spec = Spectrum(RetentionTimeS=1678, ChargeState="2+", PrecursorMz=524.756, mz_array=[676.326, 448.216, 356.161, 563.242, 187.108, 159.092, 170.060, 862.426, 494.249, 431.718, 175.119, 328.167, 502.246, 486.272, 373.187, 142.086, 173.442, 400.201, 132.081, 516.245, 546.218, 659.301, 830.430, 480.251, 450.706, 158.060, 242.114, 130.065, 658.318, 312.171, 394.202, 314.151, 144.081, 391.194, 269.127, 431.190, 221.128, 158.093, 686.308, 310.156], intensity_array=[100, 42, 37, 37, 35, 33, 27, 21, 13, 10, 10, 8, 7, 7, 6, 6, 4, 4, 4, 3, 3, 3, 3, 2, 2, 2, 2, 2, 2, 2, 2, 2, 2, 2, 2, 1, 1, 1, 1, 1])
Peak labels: y1 +R at 175.12 | y3 +SE at 391.19 | y4 +G at 448.22 | y5 +D at 563.24 | y6 +I at 676.33 | y7 +K[+58.0055] at 862.43 | y7^2 at 431.72 | b2 +WK[+58.0055] at 373.19 | b3 +I at 486.27 | b5 +DG at 658.32 | y1-17 at 158.09 | y4-17 at 431.19 | y5-17 at 546.22 | y6-17 at 659.30 | b2-17 at 356.16 | precursor-17^2 at 516.25 | Imm-W at 159.09
Candidates:
1. WK[+58.0055]IDGSER [moderate]
Observed mass: 1047.497 Da

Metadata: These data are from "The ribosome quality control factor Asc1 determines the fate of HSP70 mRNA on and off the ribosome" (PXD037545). This sample is of Saccharomyces cerevisiae origin. Asc1-3xFLAG yeast in YPD at 25°C, heat shocked 1 h at 42°C; glass-bead lysis; anti-FLAG M2 bead IP; in-gel trypsin digest; C18 nanoLC with 2-35% acetonitrile gradient; Orbitrap Fusion MS/MS. Sample conditions: strain: BY4741; material: cell lysate; genotype: Asc1-3xFLAG tagged; treatment: heat shock 42°C; time: 1 h; medium: YPD; extract: anti-FLAG immunoprecipitation. Digestion was done with trypsin. The measurements were made on Orbitrap Fusion.